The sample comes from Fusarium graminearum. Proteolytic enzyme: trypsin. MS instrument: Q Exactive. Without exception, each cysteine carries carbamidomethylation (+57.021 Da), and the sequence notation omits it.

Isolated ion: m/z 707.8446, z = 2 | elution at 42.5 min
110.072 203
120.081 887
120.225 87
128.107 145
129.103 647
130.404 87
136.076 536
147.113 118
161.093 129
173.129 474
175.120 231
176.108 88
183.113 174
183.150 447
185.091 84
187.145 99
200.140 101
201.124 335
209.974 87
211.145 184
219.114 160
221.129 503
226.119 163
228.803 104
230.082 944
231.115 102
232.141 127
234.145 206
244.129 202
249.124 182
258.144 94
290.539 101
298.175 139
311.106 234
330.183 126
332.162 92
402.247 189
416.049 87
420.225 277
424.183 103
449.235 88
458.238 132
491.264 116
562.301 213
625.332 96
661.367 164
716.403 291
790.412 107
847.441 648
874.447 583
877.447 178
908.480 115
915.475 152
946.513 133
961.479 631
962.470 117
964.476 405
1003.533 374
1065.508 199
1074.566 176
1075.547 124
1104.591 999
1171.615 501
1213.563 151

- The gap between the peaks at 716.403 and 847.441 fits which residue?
  The spacing of 131.038 matches methionine (M), whose residue mass is 131.040.

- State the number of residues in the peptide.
  It contains 13 residues.

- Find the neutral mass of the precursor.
  Subtract 1.00728 from the m/z and multiply the result by 2: 1413.675 Da.

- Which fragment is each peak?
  [(175.120, "y1 +R"), (232.141, "y2 +G"), (402.247, "y4 +GL"), (716.403, "y7 +SNL"), (847.441, "y8 +M"), (946.513, "y9 +V"), (1003.533, "y10 +G"), (1104.591, "y11 +T"), (311.106, "b2 +YM[Oxidation]"), (258.144, "internal-TGV"), (136.076, "immonium Y")]

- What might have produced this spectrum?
  YM[Oxidation]TGVMSNLGLGR, probability 99%
Probable second peptide in the scan: KDPLSPYYYIR, charge 2, m/z 707.87; its peaks: b2 244.129, y6 874.447, y7 961.479, b8 964.476, y8 1074.566, y9 1171.615